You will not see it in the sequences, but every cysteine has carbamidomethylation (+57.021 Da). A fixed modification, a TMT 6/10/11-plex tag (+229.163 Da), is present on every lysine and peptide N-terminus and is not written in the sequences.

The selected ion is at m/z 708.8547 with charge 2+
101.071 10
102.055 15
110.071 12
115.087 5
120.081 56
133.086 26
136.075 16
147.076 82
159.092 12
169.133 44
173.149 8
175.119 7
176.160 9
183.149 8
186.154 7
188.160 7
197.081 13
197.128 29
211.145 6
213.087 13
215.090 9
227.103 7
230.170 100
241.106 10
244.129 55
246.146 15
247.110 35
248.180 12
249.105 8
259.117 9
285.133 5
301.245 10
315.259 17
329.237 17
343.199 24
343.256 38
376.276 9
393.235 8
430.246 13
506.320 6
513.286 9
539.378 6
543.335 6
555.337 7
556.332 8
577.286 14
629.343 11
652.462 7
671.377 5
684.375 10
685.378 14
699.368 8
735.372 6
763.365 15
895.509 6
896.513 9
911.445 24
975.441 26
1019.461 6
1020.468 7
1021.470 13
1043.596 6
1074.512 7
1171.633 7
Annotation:
- whole tag, 230.170
- y1, 147.076
- b6, 975.441
- b6-CH4SO, 911.445
- y3, 343.199
- b4, 763.365
- y2, 246.146
- imm E, 102.055
- b3, 577.286
- b2, 430.246
- imm W, 159.092
- imm Q, 101.071
- b3-CH4SO, 513.286
- b4-CH4SO, 699.368
- b7, 1074.512
- a4, 735.372
Possible identities:
* AEM[Oxidation]WPDVPVQ | 0.99
Monoisotopic mass: 1415.6958 Da; Error: -0.7 ppm; Explained intensity: 37%; Backbone bonds with an ion: 7 of 9; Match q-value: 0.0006; From protein: Mucin 5AC, oligomeric mucus/gel-forming (A0A9L0SP35); Residues: 342-351; Taxon: Equus caballus; Specificity: one end was not made by the enzyme

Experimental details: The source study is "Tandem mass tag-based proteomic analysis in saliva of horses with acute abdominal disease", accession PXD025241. The biological material was derived from Equus caballus. The sample: material: saliva; mixed conditions: acute abdominal disease and healthy horses with pooled internal standard. The protease used was trypsin. Spectrometer: Q Exactive Plus.